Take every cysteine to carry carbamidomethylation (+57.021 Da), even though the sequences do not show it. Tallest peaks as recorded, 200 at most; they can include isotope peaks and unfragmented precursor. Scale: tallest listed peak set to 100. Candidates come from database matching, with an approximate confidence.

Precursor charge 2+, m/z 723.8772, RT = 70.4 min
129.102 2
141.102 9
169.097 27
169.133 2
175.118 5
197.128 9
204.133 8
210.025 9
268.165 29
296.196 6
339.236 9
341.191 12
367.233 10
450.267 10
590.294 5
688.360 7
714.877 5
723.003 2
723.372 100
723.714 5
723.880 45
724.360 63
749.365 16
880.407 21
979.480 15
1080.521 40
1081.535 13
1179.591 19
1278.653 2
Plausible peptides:
1. APVVTVMGHVDHGK	very strong
PTMs: none | Molecular formula: C63H103N19O18S | Monoisotopic mass: 1445.7449 Da | Explained intensity: 61% | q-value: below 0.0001 | Order taken from the database: G8-D11, G13-K14
Peak labels:
* 129.102 = y1-H2O
* 141.102 = a2
* 169.097 = b2
* 169.133 = internal-PV-CO
* 197.128 = internal-PV
* 204.133 = y2
* 268.165 = b3
* 296.196 = internal-PVV
* 339.236 = a4
* 341.191 = y3
* 367.233 = b4
* 450.267 = b5-H2O
* 590.294 = y11(2+)
* 688.360 = y13(2+)
* 714.877 = precursor-H2O(2+)
* 723.880 = precursor(2+)
* 749.365 = y7
* 880.407 = y8
* 979.480 = y9
* 1080.521 = y10
* 1179.591 = y11
* 1278.653 = y12

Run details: Organism: Pseudomonas putida KT2440. Protease for the digest: trypsin. Source instrument: LTQ Orbitrap XL.